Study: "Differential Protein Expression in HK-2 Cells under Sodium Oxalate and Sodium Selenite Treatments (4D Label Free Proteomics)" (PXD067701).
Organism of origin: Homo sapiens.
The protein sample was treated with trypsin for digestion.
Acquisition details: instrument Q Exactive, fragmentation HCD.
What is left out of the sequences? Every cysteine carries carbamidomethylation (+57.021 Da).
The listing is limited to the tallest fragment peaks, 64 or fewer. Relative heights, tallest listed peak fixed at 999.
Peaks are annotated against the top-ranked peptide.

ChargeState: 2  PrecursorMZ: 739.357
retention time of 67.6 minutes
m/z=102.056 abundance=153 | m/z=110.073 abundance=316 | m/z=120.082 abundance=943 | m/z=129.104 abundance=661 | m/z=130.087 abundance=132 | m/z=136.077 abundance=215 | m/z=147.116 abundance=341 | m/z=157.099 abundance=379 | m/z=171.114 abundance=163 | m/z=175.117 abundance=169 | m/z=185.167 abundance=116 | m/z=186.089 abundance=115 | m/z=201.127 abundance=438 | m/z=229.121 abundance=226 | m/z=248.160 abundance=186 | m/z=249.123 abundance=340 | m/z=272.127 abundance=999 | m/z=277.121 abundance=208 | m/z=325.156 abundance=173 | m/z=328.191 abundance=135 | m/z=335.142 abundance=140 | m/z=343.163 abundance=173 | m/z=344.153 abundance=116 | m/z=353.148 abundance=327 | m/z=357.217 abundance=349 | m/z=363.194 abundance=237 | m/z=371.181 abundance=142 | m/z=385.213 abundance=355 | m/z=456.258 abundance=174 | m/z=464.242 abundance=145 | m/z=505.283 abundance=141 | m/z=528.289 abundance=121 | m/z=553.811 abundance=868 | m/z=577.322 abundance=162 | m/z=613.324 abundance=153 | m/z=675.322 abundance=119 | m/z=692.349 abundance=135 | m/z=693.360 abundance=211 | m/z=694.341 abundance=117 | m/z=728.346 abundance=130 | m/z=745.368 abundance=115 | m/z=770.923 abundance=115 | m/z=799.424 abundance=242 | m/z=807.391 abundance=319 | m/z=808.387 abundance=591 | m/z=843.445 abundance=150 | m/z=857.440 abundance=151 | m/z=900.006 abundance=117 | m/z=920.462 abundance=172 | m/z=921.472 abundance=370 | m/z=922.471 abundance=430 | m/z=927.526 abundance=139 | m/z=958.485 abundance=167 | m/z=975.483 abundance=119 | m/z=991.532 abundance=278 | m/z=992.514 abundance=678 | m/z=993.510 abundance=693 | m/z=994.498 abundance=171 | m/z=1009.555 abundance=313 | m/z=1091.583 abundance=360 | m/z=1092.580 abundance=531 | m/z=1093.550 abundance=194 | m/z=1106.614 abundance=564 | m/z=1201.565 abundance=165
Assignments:
* 147.116 = y1
* 528.289 = y4
* 857.440 = y7
* 958.485 = y8
* 1201.565 = y10
* 277.121 = b2
* 129.104 = y1-H2O
* 130.087 = y1-NH3
* 249.123 = a2
* 102.056 = imm(E)
* 120.082 = imm(F)
Proposed peptide: FEDQTSLEFFSK (confidence 75%) or something else (confidence 25%)
Neutral mass: 1476.699 Da